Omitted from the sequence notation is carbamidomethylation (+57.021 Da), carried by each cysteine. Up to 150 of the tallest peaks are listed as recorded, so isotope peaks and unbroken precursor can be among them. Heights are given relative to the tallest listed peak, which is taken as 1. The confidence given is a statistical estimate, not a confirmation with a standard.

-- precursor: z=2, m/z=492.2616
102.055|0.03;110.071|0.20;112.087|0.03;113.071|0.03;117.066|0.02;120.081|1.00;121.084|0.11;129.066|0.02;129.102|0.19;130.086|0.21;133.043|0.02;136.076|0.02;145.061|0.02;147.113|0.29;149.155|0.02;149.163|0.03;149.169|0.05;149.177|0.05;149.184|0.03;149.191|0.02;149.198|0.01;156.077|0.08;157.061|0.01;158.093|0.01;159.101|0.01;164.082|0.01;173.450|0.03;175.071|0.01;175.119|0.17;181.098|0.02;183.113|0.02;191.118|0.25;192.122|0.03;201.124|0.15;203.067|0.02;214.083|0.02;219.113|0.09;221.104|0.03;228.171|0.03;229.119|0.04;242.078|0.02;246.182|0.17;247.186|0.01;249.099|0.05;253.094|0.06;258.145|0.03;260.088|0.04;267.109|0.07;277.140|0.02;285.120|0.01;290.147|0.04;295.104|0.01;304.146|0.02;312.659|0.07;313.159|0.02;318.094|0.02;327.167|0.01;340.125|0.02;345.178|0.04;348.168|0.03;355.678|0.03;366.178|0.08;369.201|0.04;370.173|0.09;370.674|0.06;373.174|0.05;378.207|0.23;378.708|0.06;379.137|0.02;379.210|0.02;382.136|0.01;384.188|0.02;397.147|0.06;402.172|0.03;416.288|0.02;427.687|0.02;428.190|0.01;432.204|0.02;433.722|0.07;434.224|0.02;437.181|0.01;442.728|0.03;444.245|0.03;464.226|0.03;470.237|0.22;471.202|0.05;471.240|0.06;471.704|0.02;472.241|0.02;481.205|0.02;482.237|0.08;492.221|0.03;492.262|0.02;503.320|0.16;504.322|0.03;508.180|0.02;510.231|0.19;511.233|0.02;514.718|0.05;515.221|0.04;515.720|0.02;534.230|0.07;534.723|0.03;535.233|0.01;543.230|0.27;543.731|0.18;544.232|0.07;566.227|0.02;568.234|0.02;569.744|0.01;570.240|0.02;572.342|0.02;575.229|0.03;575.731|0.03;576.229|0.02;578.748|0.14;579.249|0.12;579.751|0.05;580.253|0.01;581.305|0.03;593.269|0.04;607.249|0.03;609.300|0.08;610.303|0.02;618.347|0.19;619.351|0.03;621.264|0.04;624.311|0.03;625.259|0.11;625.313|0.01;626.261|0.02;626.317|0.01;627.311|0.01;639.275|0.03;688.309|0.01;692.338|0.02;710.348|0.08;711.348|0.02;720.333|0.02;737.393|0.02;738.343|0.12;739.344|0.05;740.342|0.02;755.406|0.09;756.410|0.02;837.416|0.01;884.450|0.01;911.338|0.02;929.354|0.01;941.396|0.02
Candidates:
1. VEHN[Deamidated]SGIVK (0.99)
Precursor mass error: +0.3 ppm
Share of listed intensity explained: 37%
Bond coverage: 8 of 8
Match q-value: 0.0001
Source protein: Outer membrane autotransporter barrel domain protein (HMPREF0397_0489, D5RBA4)
Protein's organism: Fusobacterium nucleatum
Residues whose order the peaks leave open: none
Explained peaks: 102.055 imm E, 110.071 imm H, 129.102 y1-H2O, 130.086 y1-NH3, 147.113 y1, 201.124 a2, 228.171 y2-H2O, 229.119 b2, 242.078 internal-N[Deamidated]SG-H2O, 246.182 y2, 247.186 y2+i, 258.145 internal-SGI, 260.088 internal-N[Deamidated]SG, 340.125 internal-HN[Deamidated]S, 348.168 b3-H2O, 366.178 b3, 369.201 y7-H2O^2, 373.174 internal-N[Deamidated]SGI, 378.207 y7^2, 378.708 y7^2+i, 379.210 y7^2+2i, 382.136 internal-EHN[Deamidated], 397.147 internal-HN[Deamidated]SG, 416.288 y4, 433.722 y8-H2O^2, 434.224 y8-H2O^2+i, 442.728 y8^2, 481.205 b4, 492.262 precursor^2, 503.320 y5, 504.322 y5+i, 568.234 b5, 607.249 b6-H2O, 618.347 y6, 619.351 y6+i, 625.259 b6, 626.261 b6+i, 710.348 a7, 711.348 a7+i, 720.333 b7-H2O, 737.393 y7-H2O, 738.343 b7, 739.344 b7+i, 740.342 b7+2i, 755.406 y7, 756.410 y7+i, 837.416 b8, 884.450 y8

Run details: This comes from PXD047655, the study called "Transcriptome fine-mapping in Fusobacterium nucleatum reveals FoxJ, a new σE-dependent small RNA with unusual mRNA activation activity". The material is from Fusobacterium nucleatum subsp. nucleatum ATCC 23726. Experimental condition: strain: ATCC 23726; material: cells; genome: NZ_CP028109.1. Proteins were cut into peptides with trypsin. The spectra come from Orbitrap Fusion, and fragmentation was by HCD.